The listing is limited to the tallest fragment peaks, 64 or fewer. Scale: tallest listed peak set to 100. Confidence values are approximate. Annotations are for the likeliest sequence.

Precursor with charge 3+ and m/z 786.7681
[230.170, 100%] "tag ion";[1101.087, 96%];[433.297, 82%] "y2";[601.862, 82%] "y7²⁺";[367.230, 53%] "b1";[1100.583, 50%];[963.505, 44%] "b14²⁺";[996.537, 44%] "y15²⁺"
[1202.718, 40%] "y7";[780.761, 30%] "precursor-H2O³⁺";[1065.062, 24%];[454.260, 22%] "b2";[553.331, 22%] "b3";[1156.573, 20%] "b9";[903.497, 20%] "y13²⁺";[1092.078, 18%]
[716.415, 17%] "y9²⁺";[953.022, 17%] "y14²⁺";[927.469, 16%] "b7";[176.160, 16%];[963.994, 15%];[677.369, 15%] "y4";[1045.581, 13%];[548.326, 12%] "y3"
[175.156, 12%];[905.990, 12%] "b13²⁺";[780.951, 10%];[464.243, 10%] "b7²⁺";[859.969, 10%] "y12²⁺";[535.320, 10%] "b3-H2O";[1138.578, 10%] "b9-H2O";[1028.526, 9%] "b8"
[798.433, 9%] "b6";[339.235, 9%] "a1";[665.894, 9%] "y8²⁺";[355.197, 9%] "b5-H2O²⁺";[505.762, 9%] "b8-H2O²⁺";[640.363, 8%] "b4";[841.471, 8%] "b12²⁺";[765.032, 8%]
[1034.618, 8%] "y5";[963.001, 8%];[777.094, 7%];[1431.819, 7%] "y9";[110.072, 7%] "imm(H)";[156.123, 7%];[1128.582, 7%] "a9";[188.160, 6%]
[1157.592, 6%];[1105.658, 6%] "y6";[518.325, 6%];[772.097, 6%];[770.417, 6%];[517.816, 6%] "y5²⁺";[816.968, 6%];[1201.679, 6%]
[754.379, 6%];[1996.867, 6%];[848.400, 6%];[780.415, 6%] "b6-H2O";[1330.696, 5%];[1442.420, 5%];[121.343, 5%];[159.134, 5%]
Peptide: [TMT6plex]-HSVSSAETQPAK[TMT6plex]EDGK[TMT6plex]
Conf.: 0.99
Mods: a TMT 6/10/11-plex tag on the N-terminus, a TMT 6/10/11-plex tag on K12 and a TMT 6/10/11-plex tag on K16
Formula: C92[13C]12H171N24[15N]3O34
Calculated mass: 2357.2795 Da
Intensity explained: 69%
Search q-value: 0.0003
Protein: Erythrocyte membrane protein band 4.1 like 2 (EPB41L2, A0A8V0XPT4)
Taxon: Gallus gallus
Measured neutral mass: 2357.282 Da
Order taken from the database: S5-A6, G15-K16

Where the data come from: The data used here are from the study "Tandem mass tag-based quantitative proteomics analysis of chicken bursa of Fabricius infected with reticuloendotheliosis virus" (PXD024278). Sample: Gallus gallus. Experimental condition: strain: specific-pathogen-free chicken; material: bursa of Fabricius; fraction: 5. Cleaved with trypsin. Acquired on Q Exactive Plus with HCD.